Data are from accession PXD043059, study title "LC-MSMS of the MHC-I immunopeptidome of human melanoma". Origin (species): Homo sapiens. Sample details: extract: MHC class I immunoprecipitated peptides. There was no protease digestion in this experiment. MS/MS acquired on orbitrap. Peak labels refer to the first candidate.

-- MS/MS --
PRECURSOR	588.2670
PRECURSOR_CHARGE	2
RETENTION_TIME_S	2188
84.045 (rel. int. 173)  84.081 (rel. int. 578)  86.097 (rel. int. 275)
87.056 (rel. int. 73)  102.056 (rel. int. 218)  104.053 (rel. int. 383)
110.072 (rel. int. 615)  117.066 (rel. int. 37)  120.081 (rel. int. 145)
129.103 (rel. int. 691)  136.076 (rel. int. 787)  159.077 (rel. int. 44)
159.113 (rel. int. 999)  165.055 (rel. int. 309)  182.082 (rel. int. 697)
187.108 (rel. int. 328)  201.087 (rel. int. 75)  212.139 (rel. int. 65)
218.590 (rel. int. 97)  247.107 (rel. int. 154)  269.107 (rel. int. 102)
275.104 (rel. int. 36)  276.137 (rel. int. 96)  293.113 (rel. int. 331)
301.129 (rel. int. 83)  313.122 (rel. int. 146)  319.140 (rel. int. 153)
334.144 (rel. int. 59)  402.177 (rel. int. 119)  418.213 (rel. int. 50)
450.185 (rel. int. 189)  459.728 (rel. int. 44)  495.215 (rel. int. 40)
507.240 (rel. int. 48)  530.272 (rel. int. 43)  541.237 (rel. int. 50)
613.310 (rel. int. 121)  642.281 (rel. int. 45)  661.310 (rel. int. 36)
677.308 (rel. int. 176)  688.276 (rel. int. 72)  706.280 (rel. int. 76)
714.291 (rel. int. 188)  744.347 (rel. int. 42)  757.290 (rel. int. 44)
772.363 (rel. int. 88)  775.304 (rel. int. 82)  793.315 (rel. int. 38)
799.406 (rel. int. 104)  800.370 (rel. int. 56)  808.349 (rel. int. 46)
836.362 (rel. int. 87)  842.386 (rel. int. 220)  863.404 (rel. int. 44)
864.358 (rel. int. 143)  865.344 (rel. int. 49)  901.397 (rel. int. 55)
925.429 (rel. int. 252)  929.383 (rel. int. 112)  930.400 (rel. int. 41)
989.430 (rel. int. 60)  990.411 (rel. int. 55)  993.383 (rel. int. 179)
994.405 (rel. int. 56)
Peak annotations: 159.113 a2 | 136.076 Imm-Y | 182.082 y1 | 110.072 Imm-H | 84.081 Imm-K-NH3 | 104.053 Imm-M | 187.108 b2 | 925.429 y7-CH4SO | 842.386 y6 | 450.185 y3 | 714.291 y5 | 313.122 y2 | 402.177 internal TYH | 269.107 internal HM | 276.137 internal M[+15.9949]K | 301.129 internal YH | 989.430 y7 | 334.144 b3 | 863.404 b7 | 530.272 internal KTYH | 495.215 y7 2+
Ranked matches:
#1 SVM[+15.9949]KTYHMY	almost certain, 99%
Molecular formula: C52H78N12O15S2
Monoisotopic mass: 1174.5151 Da
Neutral mass: 1174.519 Da
Order not fixed by the main ion series: S1-V2, T5-Y6